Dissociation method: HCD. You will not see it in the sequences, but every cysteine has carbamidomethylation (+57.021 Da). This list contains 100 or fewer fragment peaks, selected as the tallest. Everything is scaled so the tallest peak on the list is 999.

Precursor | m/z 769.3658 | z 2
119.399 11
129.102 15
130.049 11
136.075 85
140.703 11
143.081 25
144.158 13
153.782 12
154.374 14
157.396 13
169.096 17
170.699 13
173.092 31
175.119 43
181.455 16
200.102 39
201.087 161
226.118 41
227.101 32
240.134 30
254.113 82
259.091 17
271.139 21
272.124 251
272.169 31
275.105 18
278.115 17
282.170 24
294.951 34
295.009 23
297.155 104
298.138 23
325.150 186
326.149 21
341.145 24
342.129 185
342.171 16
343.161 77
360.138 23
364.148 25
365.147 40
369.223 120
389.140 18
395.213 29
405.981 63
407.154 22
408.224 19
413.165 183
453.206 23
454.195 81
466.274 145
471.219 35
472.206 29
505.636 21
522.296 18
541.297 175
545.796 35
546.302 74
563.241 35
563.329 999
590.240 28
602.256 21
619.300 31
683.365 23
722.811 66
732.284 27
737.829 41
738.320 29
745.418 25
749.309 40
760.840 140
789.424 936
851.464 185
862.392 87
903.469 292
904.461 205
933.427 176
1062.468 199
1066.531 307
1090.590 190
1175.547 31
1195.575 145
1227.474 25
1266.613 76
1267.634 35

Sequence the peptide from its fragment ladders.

A precursor at m/z 769.3658 with charge 2+ means a neutral mass of 1536.717 Da.

The y ladder begins at 19.018 (water plus a proton) and is read from the C-terminus:
y1 175.119: +156.101 = R
y2 272.169: +97.050 = P
y3 369.223: +97.054 = P
y4 466.274: +97.051 = P
y5 563.329: +97.055 = P
y7 789.424: +226.095 = a gap consistent with E + P
y8 903.469: +114.045 = N
y9 1066.531: +163.062 = Y
y10 1195.575: +129.044 = maybe E
y11 1266.613: +71.038 = A
Remainder from the last y ion to MH+: 271.11 = a gap consistent with D + R

Starting from a proton (1.007), the b series reads from the N-terminus:
b2 201.087: +200.080 = a gap consistent with A + E
b3 272.124: +71.037 = A
b4 343.161: +71.037 = A
b5 472.206: +129.045 = maybe E
b7 749.309: +277.103 = a gap consistent with N + Y

What the steps support is [200.080 Da]AA[129.045 Da]YN[226.095 Da]PPPPR; they leave the rest open.

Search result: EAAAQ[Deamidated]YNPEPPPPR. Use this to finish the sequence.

EA weighs 200.080, for the gap of 200.080.
Q[Deamidated] weighs 129.043, for the gap of 129.045.
PE weighs 226.095, for the gap of 226.095.
Calculated mass 1536.721 Da; observed 1536.717 Da.

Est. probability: 98%
Peak assignments:
175.12 → y(1)
272.17 → y(2)
369.22 → y(3)
466.27 → y(4)
563.33 → y(5)
789.42 → y(7)
395.21 → y(7) 2+
903.47 → y(8)
1066.53 → y(9)
1195.58 → y(10)
1266.61 → y(11)
201.09 → b(2)
272.12 → b(3)
343.16 → b(4)
472.21 → b(5)
749.31 → b(7)
546.30 → y(5)-NH3
254.11 → b(3)-H2O
325.15 → b(4)-H2O
454.20 → b(5)-H2O
732.28 → b(7)-NH3
173.09 → a(2)
143.08 → int. AA
227.10 → int. PE
278.12 → int. YN
341.15 → int. NPE
364.15 → int. AQ[Deamidated]Y
407.15 → int. Q[Deamidated]YN
136.08 → Y immonium